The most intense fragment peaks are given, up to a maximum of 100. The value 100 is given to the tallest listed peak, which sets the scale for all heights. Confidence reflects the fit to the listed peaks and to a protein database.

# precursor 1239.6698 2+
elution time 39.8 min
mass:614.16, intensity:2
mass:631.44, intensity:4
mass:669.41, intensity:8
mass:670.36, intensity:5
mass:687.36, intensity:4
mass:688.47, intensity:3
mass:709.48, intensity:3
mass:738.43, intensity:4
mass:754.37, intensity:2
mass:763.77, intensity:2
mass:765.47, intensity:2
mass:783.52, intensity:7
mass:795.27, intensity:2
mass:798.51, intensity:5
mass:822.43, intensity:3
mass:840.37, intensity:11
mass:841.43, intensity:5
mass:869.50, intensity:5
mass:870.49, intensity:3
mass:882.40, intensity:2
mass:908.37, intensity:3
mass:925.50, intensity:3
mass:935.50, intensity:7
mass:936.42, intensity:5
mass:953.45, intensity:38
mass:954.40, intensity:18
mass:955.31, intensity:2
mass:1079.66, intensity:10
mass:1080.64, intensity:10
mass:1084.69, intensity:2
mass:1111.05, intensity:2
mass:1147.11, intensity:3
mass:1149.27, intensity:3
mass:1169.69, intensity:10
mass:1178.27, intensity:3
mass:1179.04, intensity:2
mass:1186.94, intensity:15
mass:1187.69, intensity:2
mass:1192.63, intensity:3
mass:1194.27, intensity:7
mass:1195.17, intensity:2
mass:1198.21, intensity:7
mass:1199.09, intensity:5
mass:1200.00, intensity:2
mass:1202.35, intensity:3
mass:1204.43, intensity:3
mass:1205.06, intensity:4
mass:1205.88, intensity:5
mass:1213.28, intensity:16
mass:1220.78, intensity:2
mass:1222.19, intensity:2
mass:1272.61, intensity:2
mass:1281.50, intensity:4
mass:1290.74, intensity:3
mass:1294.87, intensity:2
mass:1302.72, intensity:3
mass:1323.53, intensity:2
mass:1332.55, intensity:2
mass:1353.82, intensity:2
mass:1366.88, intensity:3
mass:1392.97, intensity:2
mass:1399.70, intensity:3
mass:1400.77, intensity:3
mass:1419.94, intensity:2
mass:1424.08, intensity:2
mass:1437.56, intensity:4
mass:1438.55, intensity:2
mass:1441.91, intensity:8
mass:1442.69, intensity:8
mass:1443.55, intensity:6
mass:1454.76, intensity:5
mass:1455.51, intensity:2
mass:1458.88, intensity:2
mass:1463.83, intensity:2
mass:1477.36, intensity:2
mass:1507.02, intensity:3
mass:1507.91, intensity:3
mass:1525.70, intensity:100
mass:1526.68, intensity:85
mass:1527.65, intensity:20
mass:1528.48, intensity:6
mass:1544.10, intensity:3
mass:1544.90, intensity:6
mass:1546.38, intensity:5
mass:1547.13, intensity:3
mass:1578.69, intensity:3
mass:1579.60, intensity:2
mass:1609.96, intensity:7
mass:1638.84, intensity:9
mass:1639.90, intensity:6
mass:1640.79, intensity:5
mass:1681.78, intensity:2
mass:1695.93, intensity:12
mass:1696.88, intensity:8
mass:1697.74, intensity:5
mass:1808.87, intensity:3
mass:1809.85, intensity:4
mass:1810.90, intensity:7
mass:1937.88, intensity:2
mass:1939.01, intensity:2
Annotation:
| m/z | ion |
|---|---|
| 669.41 | y6 |
| 798.51 | y7 |
| 869.50 | y8 |
| 1079.66 | y10 |
| 1525.70 | y14 |
| 1638.84 | y15 |
| 1695.93 | y16 |
| 1808.87 | y17 |
| 1937.88 | y18 |
| 783.52 | b8 |
| 840.37 | b9 |
| 953.45 | b10 |
| 1399.70 | b14 |
| 1609.96 | b16 |
| 1809.85 | b18 |
| 765.47 | b8-H2O |
| 822.43 | b9-H2O |
| 935.50 | b10-H2O |
| 925.50 | a10 |
| 1169.69 | a12 |
| 841.43 | b9 M+1 |
| 870.49 | y8 M+1 |
| 936.42 | b10-H2O M+1 |
| 954.40 | b10 M+1 |
| 1526.68 | y14 M+1 |
| 1639.90 | y15 M+1 |
| 1696.88 | y16 M+1 |
| 1939.01 | y18 M+1 |
Match: AGADLIELGIPFSDPIAEGPVIQR
ID confidence: 0.99
Explained intensity: 57%

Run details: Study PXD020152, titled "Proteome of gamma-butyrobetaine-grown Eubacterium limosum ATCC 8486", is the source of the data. Organism(s): Eubacterium limosum. Proteome of Eubacterium limosum grown on gamma-butyrobetaine to identify enzymes for its demethylation. Four biological replicate cultures were analyzed; comparison to lactate-grown cells comes from earlier datasets. The sample: strain: ATCC 8486; genome: CP019962.1; material: cells; treatment: gamma-butyrobetaine as growth substrate; dose: 50 mM; medium: defined anaerobic low salt medium. Peptides were generated by digestion with trypsin. Mass spectrometer used: Orbitrap Fusion. Fragment masses are of low resolution, good to about 0.5 m/z.